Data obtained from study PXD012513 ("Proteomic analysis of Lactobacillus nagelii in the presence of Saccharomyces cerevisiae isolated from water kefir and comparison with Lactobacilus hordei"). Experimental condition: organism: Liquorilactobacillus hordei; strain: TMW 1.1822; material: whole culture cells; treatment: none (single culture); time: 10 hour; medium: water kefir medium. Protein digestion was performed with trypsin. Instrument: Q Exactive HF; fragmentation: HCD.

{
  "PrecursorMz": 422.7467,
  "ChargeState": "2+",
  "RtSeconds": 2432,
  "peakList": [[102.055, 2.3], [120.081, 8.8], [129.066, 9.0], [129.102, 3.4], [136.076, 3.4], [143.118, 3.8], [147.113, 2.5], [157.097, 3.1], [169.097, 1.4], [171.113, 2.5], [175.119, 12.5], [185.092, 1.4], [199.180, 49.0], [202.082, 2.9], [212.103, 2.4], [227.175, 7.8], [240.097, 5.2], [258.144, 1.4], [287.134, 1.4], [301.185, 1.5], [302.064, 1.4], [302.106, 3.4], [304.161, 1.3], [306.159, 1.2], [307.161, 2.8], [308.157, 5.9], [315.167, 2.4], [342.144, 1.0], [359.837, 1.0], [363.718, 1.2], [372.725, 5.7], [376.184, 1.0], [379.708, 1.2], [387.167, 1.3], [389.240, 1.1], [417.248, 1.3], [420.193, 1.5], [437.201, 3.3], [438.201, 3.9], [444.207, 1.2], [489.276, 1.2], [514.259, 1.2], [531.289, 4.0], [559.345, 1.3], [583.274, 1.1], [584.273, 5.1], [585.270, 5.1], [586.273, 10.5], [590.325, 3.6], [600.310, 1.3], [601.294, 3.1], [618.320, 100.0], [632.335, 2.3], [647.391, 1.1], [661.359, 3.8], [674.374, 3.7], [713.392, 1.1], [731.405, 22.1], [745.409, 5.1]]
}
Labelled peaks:
175.119 → y1 +R
304.161 → y2 +E
417.248 → y3 +L
531.289 → y4 +N
618.320 → y5 +S
731.405 → y6 +I
227.175 → b2 +II
287.134 → y2-NH3
514.259 → y4-NH3
600.310 → y5-H2O
601.294 → y5-NH3
713.392 → y6-H2O
199.180 → a2
202.082 → internal SN
315.167 → internal ISN
444.207 → internal SNLE
102.055 → immonium E
Possible identities:
1) IISNLER [99%]
Formula: C36H65N11O12 | Mass error: -3.0 ppm | Matched intensity: 62% | Cleavages seen: 6 of 6 | From protein: CBS domain-containing protein (BSQ49_02560, A0A3Q8CX49) | Location: 192-198 | Species: Liquorilactobacillus hordei | Measured neutral mass: 843.479 Da